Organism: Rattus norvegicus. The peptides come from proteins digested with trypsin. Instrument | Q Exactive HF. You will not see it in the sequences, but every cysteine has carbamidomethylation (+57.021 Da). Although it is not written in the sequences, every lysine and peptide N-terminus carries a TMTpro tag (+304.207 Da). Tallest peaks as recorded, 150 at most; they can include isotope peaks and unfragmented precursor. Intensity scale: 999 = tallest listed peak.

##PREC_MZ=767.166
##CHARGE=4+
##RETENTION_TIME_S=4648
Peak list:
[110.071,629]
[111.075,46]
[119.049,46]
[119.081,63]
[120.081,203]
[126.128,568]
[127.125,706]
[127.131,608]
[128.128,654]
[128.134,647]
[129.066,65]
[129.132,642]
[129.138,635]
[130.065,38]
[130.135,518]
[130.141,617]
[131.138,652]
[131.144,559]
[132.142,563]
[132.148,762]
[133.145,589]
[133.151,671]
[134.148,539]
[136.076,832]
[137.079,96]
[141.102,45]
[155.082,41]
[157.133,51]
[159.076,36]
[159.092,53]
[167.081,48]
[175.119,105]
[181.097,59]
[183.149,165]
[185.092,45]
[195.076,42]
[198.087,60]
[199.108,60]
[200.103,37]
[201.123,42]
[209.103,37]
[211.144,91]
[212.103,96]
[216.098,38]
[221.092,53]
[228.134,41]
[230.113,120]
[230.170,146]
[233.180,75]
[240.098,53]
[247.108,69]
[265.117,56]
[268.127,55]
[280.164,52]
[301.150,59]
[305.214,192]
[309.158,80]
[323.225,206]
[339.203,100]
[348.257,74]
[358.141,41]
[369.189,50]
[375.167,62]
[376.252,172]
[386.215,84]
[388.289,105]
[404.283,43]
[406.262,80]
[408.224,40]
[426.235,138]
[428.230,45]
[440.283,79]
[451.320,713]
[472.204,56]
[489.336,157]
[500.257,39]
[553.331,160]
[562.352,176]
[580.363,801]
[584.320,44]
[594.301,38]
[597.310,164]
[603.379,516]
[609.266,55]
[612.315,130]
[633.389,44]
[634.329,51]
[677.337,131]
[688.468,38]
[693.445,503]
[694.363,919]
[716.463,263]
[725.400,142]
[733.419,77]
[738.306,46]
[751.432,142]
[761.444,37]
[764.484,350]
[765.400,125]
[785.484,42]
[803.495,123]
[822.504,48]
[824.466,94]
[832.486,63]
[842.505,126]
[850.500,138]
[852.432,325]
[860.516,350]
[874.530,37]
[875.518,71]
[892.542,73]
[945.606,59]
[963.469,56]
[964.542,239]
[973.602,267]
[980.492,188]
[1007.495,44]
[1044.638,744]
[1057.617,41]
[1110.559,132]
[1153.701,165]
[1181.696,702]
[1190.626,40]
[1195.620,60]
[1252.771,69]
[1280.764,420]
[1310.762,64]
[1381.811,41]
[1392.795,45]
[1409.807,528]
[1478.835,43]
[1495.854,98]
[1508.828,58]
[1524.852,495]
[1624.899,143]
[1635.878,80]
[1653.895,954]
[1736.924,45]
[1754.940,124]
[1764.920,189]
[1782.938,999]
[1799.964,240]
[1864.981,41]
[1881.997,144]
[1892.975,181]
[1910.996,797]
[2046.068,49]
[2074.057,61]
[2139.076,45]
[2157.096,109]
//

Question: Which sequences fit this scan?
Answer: AINISGLAHVENEEQYTQALEK, 99%

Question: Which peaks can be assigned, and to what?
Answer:
m/z 110.07: imm H
m/z 111.08: imm H isotope
m/z 126.13: tag reporter
m/z 127.13: tag reporter
m/z 127.13: tag reporter
m/z 128.13: tag reporter
m/z 128.13: tag reporter
m/z 129.13: tag reporter
m/z 129.14: tag reporter
m/z 130.14: tag reporter
m/z 130.14: tag reporter
m/z 131.14: tag reporter
m/z 131.14: tag reporter
m/z 132.14: tag reporter
m/z 132.15: tag reporter
m/z 133.15: tag reporter
m/z 133.15: tag reporter
m/z 134.15: tag reporter
m/z 136.08: imm Y
m/z 137.08: imm Y isotope
m/z 200.10: int. QA
m/z 201.12: int. IS
m/z 209.10: int. AH
m/z 212.10: int. TQ-H2O
m/z 228.13: int. IN
m/z 230.11: int. TQ
m/z 247.11: int. YT-H2O
m/z 265.12: int. YT
m/z 301.15: int. TQA
m/z 305.21: intact tag
m/z 348.26: a1
m/z 376.25: b1
m/z 451.32: y1
m/z 472.20: int. VENE
m/z 489.34: b2
m/z 562.35: y2-H2O
m/z 580.36: y2
m/z 603.38: b3
m/z 688.47: a4
m/z 693.45: y3
m/z 716.46: b4
m/z 764.48: y4
m/z 785.48: b5-H2O
m/z 803.50: b5
m/z 842.51: b6-H2O
m/z 860.52: b6
m/z 874.53: y5-H2O
m/z 875.52: y5-NH3
m/z 892.54: y5
m/z 945.61: a7
m/z 973.60: b7
m/z 1044.64: b8
m/z 1153.70: a9
m/z 1181.70: b9
m/z 1252.77: a10
m/z 1280.76: b10
m/z 1381.81: a11
m/z 1409.81: b11
m/z 1635.88: b13-NH3
m/z 1764.92: b14-NH3
m/z 1892.98: b15-NH3
m/z 2157.10: b17-NH3